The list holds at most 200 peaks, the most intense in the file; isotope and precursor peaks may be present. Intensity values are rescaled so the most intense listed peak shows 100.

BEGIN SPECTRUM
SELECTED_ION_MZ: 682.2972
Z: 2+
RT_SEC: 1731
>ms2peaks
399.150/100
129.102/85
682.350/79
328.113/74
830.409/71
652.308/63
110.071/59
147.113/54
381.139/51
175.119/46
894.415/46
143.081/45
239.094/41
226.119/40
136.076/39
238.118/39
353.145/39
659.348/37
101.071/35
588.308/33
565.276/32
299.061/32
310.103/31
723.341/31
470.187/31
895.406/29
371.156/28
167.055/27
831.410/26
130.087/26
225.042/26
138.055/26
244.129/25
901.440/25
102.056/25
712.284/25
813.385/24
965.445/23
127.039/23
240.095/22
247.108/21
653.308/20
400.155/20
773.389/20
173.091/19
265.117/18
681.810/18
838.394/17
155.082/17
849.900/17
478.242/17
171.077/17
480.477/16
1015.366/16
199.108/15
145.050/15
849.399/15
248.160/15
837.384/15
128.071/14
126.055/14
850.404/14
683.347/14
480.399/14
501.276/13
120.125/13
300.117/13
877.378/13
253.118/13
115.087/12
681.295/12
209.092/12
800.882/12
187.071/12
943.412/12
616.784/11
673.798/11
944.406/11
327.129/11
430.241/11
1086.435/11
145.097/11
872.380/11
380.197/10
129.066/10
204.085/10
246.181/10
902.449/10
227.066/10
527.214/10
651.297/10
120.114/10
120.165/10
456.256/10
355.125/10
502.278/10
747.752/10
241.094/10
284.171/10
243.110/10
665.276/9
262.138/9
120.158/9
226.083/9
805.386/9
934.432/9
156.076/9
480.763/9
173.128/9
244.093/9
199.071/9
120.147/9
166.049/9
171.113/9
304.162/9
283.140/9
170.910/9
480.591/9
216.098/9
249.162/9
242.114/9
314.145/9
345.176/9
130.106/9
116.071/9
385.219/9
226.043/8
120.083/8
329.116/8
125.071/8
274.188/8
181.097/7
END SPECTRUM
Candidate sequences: {"(-17.03)-QDTAAGNASSGM(+15.99)VR": 0.99}
Elemental formula: C52H86N18O23S | Intensity explained: 39% | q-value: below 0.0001 | Neutral mass: 1362.580 Da | Order not shown by the fragments: Q1-D2, G11-M12
Peak identities: immonium Q 101.071, y1+ 175.119, a2+ 199.071, int. TAA-H2O 226.119, b2+ 227.066, int. AGN 243.110, int. TAA 244.129, y2+ 274.188, a3+ 300.117, b3-H2O+ 310.103, int. AAGN 314.145, b3+ 328.113, b3+ isotope 329.116, a4+ 371.156, b4-H2O+ 381.139, b4+ 399.150, b4+ isotope 400.155, b5+ 470.187, y4+ 478.242, y5-CH4SO+ 501.276, b6+ 527.214, y5+ 565.276, y6-CH4SO+ 588.308, y6+ 652.308, y6+ isotope 653.308, y7-CH4SO+ 659.348, b8+ 712.284, y7+ 723.341, y8-CH4SO+ 773.389, y9-CH4SO+ 830.409, y9-CH4SO+ isotope 831.410, y8+ 837.384, y9-NH3+ 877.378, y9+ 894.415, y10+ 965.445

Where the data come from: Organism of origin: Drosophila melanogaster. Digestion was done with trypsin. The peptide ions were fragmented by HCD; the mass spectrometer was Q Exactive.